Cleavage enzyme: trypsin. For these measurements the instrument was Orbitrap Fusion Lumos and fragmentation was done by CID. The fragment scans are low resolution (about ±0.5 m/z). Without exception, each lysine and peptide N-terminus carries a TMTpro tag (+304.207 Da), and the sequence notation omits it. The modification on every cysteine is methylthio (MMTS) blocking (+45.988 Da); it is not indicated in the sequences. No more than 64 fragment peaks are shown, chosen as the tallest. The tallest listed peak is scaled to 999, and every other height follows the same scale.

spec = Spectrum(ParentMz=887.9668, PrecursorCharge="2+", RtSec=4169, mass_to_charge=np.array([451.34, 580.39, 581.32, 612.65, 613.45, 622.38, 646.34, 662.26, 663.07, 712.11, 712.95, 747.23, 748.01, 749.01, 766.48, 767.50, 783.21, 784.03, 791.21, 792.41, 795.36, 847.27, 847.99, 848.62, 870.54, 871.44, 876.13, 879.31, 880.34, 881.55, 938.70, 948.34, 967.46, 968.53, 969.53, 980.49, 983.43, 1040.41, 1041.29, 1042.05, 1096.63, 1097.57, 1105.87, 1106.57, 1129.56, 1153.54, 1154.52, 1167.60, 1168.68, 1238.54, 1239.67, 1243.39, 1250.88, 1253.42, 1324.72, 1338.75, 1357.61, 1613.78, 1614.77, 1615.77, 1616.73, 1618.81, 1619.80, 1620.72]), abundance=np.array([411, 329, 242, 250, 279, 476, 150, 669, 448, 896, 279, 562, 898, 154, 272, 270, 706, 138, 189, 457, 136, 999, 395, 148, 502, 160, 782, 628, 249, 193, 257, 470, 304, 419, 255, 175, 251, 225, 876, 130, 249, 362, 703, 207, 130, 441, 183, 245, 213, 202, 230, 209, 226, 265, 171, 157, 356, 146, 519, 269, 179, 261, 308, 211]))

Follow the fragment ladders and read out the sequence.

Converting the precursor at m/z 887.9668 (2+) to neutral mass gives 1773.919 Da.

y series from the C-terminal end, starting value H2O + H+ (19.018):
y1 451.34: +432.32 = K(+304.21)
y ion 622.38: +171.04 = possibly G + N (order not shown)
y ion 792.41: +170.03 = possibly A + V, or G + L/I (order not shown)
y ion 980.49: +188.08 = possibly G + M, or S + T (order not shown)
y ion 1129.56: +149.07 = C(+45.99)
y ion 1357.61: +228.05 = possibly D + L/I, or E + V, or M + P, or N + N (order not shown)
From the final y ion to the full peptide (MH+): 417.32 = L/I with the terminal +304.21

We read the b series from the N-terminus, starting from a proton (1.007):
b ion 646.34: +645.33 = an unassigned stretch
b ion 795.36: +149.02 = C(+45.99)
b ion 983.43: +188.07 = possibly G + M, or S + T (order not shown)
b ion 1040.41: +56.98 = G
b ion 1153.54: +113.13 = L/I
b ion 1324.72: +171.18 = possibly G + N (order not shown)
From the last b ion to the whole peptide (MH+ - H2O): 432.20 = K(+304.21)

What the steps support is L[228.05 Da]C[188.07 Da]GL[171.18 Da]K; they leave the rest open. Read L as L or I.

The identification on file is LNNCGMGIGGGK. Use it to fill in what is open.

Gap 228.05 -> NN (228.086)
Gap 188.07 -> GM (188.062)
Gap 171.18 -> GGG (171.064)
Calculated mass 1773.919 Da; observed 1773.919 Da.

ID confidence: 0.99
Peak annotations:
mz,ion
451.34,y1
622.38,y4
646.34,b3
792.41,y6
795.36,b4
879.31,parent-H2O^2+
980.49,y8
983.43,b6
1040.41,b7
1129.56,y9
1153.54,b8
1154.52,b8 isotope
1324.72,b11
1357.61,y11